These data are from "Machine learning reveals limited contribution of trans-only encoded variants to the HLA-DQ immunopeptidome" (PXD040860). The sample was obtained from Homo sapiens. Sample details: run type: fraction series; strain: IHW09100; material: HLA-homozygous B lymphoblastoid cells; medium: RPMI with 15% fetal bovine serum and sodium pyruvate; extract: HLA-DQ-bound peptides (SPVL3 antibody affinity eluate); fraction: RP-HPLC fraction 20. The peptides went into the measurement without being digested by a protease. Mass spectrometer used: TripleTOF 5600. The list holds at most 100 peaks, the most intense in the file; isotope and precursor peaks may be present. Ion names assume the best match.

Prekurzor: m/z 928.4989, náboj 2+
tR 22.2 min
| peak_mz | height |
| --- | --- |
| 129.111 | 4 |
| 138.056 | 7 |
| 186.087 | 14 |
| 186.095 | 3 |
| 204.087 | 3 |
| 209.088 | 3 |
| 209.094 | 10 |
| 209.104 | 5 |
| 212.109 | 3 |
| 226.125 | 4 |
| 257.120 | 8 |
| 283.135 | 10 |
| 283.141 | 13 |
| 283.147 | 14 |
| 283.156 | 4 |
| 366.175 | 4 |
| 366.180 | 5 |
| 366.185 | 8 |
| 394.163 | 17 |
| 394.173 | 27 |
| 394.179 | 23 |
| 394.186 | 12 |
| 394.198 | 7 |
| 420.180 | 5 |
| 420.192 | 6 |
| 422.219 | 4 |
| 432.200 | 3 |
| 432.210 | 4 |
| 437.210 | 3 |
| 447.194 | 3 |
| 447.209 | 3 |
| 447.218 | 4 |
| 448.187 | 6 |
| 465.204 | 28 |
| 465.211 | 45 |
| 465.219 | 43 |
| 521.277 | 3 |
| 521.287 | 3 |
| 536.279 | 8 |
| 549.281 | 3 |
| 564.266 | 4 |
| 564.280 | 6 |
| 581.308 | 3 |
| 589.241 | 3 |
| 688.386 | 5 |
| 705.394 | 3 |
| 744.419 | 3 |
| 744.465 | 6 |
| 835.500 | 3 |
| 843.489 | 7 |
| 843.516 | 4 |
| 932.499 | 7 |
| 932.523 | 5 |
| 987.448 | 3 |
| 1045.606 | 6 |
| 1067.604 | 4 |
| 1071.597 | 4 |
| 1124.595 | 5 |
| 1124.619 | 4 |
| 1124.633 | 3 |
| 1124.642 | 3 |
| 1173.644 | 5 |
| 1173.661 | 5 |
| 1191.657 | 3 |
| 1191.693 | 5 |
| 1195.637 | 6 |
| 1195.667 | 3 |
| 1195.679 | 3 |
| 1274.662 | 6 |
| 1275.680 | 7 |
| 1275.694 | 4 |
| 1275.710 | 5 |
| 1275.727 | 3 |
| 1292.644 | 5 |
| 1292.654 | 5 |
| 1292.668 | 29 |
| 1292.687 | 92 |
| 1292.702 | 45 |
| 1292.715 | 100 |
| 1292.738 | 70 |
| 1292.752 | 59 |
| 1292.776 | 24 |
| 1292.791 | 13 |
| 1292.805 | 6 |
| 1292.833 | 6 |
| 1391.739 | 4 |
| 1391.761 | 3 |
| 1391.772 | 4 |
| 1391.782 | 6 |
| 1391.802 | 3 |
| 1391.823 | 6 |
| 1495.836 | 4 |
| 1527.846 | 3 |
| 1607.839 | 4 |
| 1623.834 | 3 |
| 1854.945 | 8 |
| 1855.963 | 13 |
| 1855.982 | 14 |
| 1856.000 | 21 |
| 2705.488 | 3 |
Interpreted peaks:
129.111: R immonium
209.094: b2
366.180: a4
394.173: b4
437.210: a5
447.194: b5-H2O
448.187: b5-NH3
465.211: b5
536.279: a6
564.280: b6
744.419: y6
843.516: y7
1067.604: y9
1124.619: y10
1195.667: y11
1274.662: y12-H2O
1275.680: y12-NH3
1292.702: y12
1391.772: y13
1495.836: b15
1855.982: p
Candidate peptides:
1) [Gln->pyro-Glu]-QPGQAVPAGSHVRLNLQT 0.99
Mods: cyclisation to pyroglutamate on the N-terminus | Theoretical neutral mass: 1854.9700 Da | Mass error: +7.1 ppm | Explained intensity: 20% | Bonds covered: 10 of 17 | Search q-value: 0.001 | Protein's organism: Homo sapiens | Neutral mass: 1854.983 Da | Residues whose order the peaks leave open: Q1-P2, G3-Q4, S10-H11, R13-N15, L16-T18